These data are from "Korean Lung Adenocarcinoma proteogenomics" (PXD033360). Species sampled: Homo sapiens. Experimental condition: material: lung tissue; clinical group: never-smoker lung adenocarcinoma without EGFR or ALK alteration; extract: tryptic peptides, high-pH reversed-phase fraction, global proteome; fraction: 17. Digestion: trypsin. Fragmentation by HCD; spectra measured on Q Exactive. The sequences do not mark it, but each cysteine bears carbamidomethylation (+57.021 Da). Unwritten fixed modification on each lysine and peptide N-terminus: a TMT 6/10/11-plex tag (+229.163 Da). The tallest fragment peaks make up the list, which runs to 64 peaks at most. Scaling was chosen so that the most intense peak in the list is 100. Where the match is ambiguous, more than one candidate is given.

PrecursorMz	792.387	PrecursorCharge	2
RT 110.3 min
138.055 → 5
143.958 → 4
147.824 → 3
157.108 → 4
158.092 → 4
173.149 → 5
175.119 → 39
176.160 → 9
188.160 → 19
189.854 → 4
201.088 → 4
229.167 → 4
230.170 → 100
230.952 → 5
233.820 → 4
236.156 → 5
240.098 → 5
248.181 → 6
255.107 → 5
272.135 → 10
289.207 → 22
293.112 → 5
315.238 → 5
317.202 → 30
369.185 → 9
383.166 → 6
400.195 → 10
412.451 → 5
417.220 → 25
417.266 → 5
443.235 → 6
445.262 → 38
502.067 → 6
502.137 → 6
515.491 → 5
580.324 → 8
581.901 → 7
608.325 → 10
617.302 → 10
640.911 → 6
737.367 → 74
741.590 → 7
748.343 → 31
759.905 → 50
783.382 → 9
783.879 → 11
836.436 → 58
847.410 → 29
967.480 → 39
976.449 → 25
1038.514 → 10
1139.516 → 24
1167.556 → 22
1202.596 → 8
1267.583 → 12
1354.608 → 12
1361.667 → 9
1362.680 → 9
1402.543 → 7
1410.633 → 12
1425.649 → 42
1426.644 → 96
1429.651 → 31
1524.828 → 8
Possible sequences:
1) SQYEVMAEQNR: 99%
PTMs: only the fixed ones | Formula: C63[13C]4H107N18[15N]O23S | Calculated mass: 1582.7612 Da | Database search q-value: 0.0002 | Organism: Homo sapiens | Stretches of unproven order: Q9-N10
Marked peaks:
* 157.108 = y1-H2O
* 158.092 = y1-NH3
* 175.119 = y1
* 201.088 = internal-AE
* 230.170 = cleaved tag
* 272.135 = y2-NH3
* 289.207 = a1
* 293.112 = internal-YE
* 317.202 = b1
* 400.195 = y3-NH3
* 417.220 = y3
* 417.266 = a2
* 445.262 = b2
* 580.324 = a3
* 608.325 = b3
* 617.302 = y5
* 737.367 = b4
* 748.343 = y6
* 783.382 = precursor-H2O++
* 783.879 = precursor-NH3++
* 836.436 = b5
* 847.410 = y7
* 967.480 = b6
* 976.449 = y8
* 1038.514 = b7
* 1139.516 = y9
* 1167.556 = b8
* 1267.583 = y10